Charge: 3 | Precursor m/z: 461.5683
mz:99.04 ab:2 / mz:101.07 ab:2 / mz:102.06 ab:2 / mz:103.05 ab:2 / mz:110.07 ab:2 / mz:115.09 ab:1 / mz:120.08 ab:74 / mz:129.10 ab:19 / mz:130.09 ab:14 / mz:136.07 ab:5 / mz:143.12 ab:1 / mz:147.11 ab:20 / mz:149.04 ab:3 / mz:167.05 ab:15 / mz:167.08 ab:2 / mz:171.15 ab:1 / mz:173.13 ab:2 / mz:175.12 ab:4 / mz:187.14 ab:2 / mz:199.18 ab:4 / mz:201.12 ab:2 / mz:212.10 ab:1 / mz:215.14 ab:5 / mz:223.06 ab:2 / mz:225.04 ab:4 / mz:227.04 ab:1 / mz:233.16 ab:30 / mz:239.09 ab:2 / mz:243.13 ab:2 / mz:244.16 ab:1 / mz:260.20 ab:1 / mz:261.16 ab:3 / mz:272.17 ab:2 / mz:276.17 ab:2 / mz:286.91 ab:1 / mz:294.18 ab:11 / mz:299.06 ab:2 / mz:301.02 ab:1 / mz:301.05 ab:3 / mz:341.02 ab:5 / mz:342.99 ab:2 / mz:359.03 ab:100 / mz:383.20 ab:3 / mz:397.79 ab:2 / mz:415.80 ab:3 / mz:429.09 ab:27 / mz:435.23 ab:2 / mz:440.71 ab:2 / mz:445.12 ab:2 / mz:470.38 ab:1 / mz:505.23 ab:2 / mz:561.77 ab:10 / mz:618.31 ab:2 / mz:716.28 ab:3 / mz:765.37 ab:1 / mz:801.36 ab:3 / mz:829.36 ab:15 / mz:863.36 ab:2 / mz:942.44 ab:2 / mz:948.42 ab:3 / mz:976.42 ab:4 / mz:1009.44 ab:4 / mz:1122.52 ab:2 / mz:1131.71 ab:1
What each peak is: 147.11: y1, 294.18: y2, 383.20: y6++, 440.71: y7++, 505.23: y8++, 561.77: y9++, 261.16: b2, 618.31: b5, 129.10: y1-H2O, 130.09: y1-NH3, 276.17: y2-H2O, 233.16: a2, 102.06: Imm-E, 120.08: Imm-F
Likeliest peptide: FILEDREGEFK 0.99
Modified residues: none | Elemental formula: C63H95N15O20 | Mass error: -3.4 ppm | Matched intensity: 43% | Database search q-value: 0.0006 | Source protein: Uncharacterized protein (NITMOv2_3627, A0A0K2GGQ6) | Species: Nitrospira moscoviensis

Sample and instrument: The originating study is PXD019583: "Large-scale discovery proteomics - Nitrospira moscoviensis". Organism(s): Nitrospira moscoviensis. Sample conditions: run type: fraction series; strain: M-1; genome: NZ_CP011801.1; material: cells; medium: NOB mineral salts medium with nitrite; setting: membrane bioreactor, steady state; extract: soluble protein fraction, high pH reversed-phase fractionated; fraction: high pH fraction 3. Protease for the digest: trypsin. The data come from Q Exactive.